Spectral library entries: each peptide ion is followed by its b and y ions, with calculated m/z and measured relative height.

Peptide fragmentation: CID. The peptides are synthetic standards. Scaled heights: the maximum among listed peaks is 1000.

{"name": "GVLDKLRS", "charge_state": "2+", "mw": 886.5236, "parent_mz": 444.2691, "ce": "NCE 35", "mz": [270.181, 366.224, 618.357, 503.330, 391.748, 731.441, 157.097, 375.235, 385.208, 415.758, 262.151, 309.682, 252.169, 313.697, 626.387], "intensity": [1000, 833, 315, 259, 241, 241, 204, 167, 111, 93, 74, 56, 37, 37, 37], "annotation": ["b3", "y6++", "y5", "y4", "b7++", "y6", "b2", "y3", "b4", "y7++", "y2", "y5++", "y4++", "b6++", "b6"]}

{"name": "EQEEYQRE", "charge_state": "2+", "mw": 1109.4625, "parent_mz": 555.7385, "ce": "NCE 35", "mz": [595.283, 432.220, 304.162, 482.212, 853.369, 724.326, 491.217, 427.188, 516.194, 258.108, 679.257, 807.316, 963.417, 298.145, 387.151, 362.667], "intensity": [1000, 910, 750, 680, 290, 250, 190, 130, 110, 50, 40, 40, 40, 20, 20, 10], "annotation": ["y4", "y3", "y2", "b7++", "y6", "y5", "y7++", "y6++", "b4", "b2", "b5", "b6", "b7", "y4++", "b3", "y5++"]}

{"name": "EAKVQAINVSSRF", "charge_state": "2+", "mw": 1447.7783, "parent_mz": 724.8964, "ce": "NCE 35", "mz": [1021.543, 893.484, 624.857, 1120.611, 709.363, 822.447, 496.251, 642.357, 660.375, 428.250, 595.320, 953.541, 409.219, 556.309, 627.346, 740.430, 329.182, 411.727, 520.790, 854.473, 1040.573, 322.187, 427.740, 511.275, 560.809, 1127.605, 1248.706], "intensity": [1000, 680, 580, 520, 470, 420, 380, 270, 250, 190, 160, 130, 70, 70, 60, 60, 50, 40, 30, 30, 30, 20, 20, 10, 10, 10, 10], "annotation": ["y9", "y8", "y11++", "y10", "y6", "y7", "y4", "b12++", "y12++", "b4", "y5", "b9", "y3", "b5", "b6", "b7", "b3", "y7++", "b10++", "b8", "b10", "y2", "b8++", "y9++", "y10++", "b11", "y11"]}

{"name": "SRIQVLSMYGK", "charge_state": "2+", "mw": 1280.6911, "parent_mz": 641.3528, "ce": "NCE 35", "mz": [915.508, 1078.571, 697.436, 585.270, 698.354, 1135.593, 367.198, 784.468, 584.352, 204.134, 498.238, 797.423, 1038.565, 485.283, 925.481, 244.140, 349.221, 568.300, 392.737, 458.258, 357.224, 463.244, 539.789, 597.837], "intensity": [1000, 900, 560, 520, 470, 460, 430, 420, 250, 200, 200, 160, 150, 130, 70, 40, 40, 40, 30, 30, 20, 20, 20, 20], "annotation": ["b8", "b9", "b6", "y5", "y6", "b10", "y3", "b7", "b5", "y2", "y4", "y7", "y9", "b4", "y8", "b2", "b6++", "b10++", "b7++", "b8++", "b3", "y8++", "b9++", "y10++"]}

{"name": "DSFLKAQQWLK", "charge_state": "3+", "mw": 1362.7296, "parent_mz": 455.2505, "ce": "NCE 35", "mz": [581.343, 507.808, 331.679, 203.066, 446.276, 574.335, 350.135, 387.219, 624.859, 773.430, 351.700, 451.266], "intensity": [1000, 840, 210, 170, 60, 50, 40, 40, 30, 20, 10, 10], "annotation": ["y9++", "y8++", "b6++", "b2", "y3", "y4", "b3", "y6++", "y10++", "y6", "y5++", "y7++"]}

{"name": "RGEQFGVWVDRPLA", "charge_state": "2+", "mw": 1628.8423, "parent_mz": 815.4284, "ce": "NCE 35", "mz": [1174.564, 665.836, 456.293, 770.905, 774.389, 960.469, 1059.537, 1159.626, 1287.684, 1012.557, 343.172, 856.468, 675.321, 714.363, 1473.749, 300.192, 618.299, 670.388, 471.231, 571.320, 955.536, 480.738, 644.346, 708.867, 737.378, 1416.727, 530.272], "intensity": [1000, 800, 670, 280, 200, 130, 130, 110, 100, 90, 70, 70, 60, 60, 60, 50, 50, 50, 40, 40, 30, 20, 20, 20, 20, 20, 10], "annotation": ["b10", "b11++", "y4", "b13++", "b7", "b8", "b9", "y10", "y11", "y9", "b3", "y7", "b6", "b12++", "y13", "y3", "b5", "y6", "b4", "y5", "y8", "b8++", "y11++", "y12++", "y13++", "y12", "b9++"]}

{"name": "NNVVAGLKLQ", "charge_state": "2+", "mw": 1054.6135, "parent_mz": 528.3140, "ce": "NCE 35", "mz": [728.466, 629.398, 328.162, 558.361, 427.230, 498.267, 388.255, 668.373, 501.340, 909.552, 229.093, 471.293, 455.279, 827.535, 796.468, 260.160, 414.271, 364.737, 398.737, 555.289], "intensity": [1000, 675, 600, 550, 450, 325, 275, 275, 250, 250, 225, 225, 200, 150, 125, 100, 75, 50, 50, 50], "annotation": ["y7", "y6", "b3", "y5", "b4", "b5", "y3", "b7", "y4", "b9", "b2", "y9++", "b9++", "y8", "b8", "y2", "y8++", "y7++", "b8++", "b6"]}

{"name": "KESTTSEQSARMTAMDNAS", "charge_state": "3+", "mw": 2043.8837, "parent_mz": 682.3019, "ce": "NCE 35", "mz": [820.374, 934.909, 754.854, 641.779, 877.888, 719.336, 970.428, 603.291, 608.234, 668.812, 406.157, 537.197, 958.902], "intensity": [1000, 630, 481, 444, 444, 370, 370, 111, 111, 111, 74, 74, 37], "annotation": ["b15++", "b17++", "b14++", "y12++", "b16++", "b13++", "b18++", "b11++", "y6", "b12++", "y4", "y5", "y18++"]}

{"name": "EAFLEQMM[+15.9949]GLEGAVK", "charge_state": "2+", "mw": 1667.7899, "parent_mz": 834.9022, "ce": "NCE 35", "mz": [1079.522, 1208.565, 734.862, 673.388, 951.464, 820.423, 503.282, 1522.692, 374.240, 661.328, 1295.565, 996.417, 1166.522, 1321.649, 590.282, 1423.623, 718.341, 348.155, 616.366, 849.381, 461.239, 604.786, 1352.586, 246.181, 317.218, 476.236, 770.381, 1053.438, 540.265, 1468.717], "intensity": [1000, 844, 828, 719, 641, 578, 438, 406, 375, 344, 344, 281, 234, 234, 219, 203, 188, 141, 141, 141, 109, 78, 62, 47, 47, 47, 47, 47, 16, 16], "annotation": ["y10", "y11", "y13++", "y7", "y9", "y8", "y5", "b14", "y4", "y12++", "b11", "b8", "b10", "y12", "b5", "b13", "b6", "b3", "y6", "b7", "b4", "y11++", "b12", "y2", "y3", "y9++", "y14++", "b9", "y10++", "y13"]}

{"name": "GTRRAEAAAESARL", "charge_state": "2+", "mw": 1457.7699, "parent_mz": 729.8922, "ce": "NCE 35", "mz": [664.345, 446.272, 572.807, 1013.512, 788.426, 988.506, 646.352, 671.358, 542.316, 650.858, 917.469, 1144.607, 315.178, 471.279, 507.260, 586.294, 575.315, 701.381, 717.389, 884.470, 1171.581, 442.738, 550.776], "intensity": [1000, 181, 145, 145, 133, 108, 84, 72, 60, 48, 48, 48, 36, 36, 36, 36, 24, 24, 24, 24, 24, 12, 12], "annotation": ["b13++", "y4", "y11++", "b10", "y8", "y10", "y6", "b6", "b5", "y12++", "y9", "y11", "b3", "b4", "b10++", "b12++", "y5", "y13++", "y7", "b9", "b12", "b9++", "b11++"]}

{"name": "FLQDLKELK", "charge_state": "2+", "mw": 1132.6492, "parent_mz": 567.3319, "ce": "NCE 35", "mz": [874.467, 873.504, 745.445, 437.256, 260.197, 494.279, 517.334, 630.419, 261.160, 987.551, 389.239, 504.245, 617.329, 986.588, 373.216], "intensity": [1000, 881, 605, 460, 447, 434, 290, 276, 237, 211, 184, 158, 132, 53, 26], "annotation": ["b7", "y7", "y6", "y7++", "y2", "b8++", "y4", "y5", "b2", "b8", "y3", "b4", "b5", "y8", "b6++"]}